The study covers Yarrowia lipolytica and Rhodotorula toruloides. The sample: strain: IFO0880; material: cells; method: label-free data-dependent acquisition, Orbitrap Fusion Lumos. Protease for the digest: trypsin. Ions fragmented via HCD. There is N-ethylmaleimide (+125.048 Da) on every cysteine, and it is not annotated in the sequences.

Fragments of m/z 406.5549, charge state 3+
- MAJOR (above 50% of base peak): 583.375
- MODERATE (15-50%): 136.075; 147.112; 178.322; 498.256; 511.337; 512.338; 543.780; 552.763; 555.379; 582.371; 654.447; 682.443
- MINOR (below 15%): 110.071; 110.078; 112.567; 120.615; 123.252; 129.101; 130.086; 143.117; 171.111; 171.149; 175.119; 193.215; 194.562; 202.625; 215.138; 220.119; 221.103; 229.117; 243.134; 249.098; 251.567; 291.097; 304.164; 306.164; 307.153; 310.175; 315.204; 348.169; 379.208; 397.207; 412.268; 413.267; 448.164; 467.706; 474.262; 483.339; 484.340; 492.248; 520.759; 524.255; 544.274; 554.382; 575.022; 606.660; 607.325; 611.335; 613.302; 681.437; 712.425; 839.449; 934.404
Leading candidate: LQHVEITSYK (near certain, 99%)
Calculated monoisotopic mass: 1216.6452 Da | Precursor mass error: -1.9 ppm | Backbone bonds with an ion: 6 of 9 | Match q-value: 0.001 | Neutral mass: 1216.643 Da
Peak identities: immonium H 110.071; y1-H2O 129.101; y1-NH3 130.086; immonium Y 136.075; y1 147.112; b5²⁺ 304.164; y2 310.175; b3 379.208; y3 397.207; y4 498.256; y9-H2O²⁺ 543.780; y9-NH3²⁺ 544.274; b5 607.325; y5 611.335; y7 839.449